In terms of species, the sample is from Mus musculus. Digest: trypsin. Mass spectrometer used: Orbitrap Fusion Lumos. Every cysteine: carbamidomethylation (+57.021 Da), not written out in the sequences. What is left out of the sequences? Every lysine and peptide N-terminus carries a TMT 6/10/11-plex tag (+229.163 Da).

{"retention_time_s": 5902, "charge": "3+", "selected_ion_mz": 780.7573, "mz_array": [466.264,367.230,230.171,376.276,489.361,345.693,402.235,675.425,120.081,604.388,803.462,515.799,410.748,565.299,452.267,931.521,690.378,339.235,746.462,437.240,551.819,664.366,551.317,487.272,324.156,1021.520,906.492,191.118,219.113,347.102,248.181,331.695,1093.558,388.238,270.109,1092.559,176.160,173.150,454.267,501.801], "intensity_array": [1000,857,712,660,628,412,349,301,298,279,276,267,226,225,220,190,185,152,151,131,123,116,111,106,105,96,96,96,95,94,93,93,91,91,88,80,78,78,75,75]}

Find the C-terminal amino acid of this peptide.
Lysine, i.e. K.

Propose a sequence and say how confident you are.
HPPELQVAFADCAADIK [99%]

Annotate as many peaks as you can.
120.081 imm(F), 191.118 AF-CO internal, 219.113 AF internal, 230.171 cleaved tag, 324.156 PPE internal, 339.235 a1, 345.693 b4(2+), 347.102 ADC internal, 367.230 b1, 376.276 y1, 402.235 b5(2+), 437.240 PPEL internal, 466.264 b6(2+), 489.361 y2, 515.799 b7(2+), 551.317 b8(2+), 551.819 b8(2+) 13C, 565.299 PPELQ internal, 604.388 y3, 664.366 PPELQV internal, 675.425 y4, 690.378 b4, 746.462 y5, 803.462 b5, 906.492 y6, 931.521 b6, 1021.520 y7, 1092.559 y8, 1093.558 y8 13C

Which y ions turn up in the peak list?
y1, y2, y3, y4, y5, y6, y7 and y8.

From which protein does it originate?
Small ribosomal subunit protein mS39 (Ptcd3, Q14C51), residues 540 to 556.

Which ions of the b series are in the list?
b1, b4, b5, b6, b7 and b8.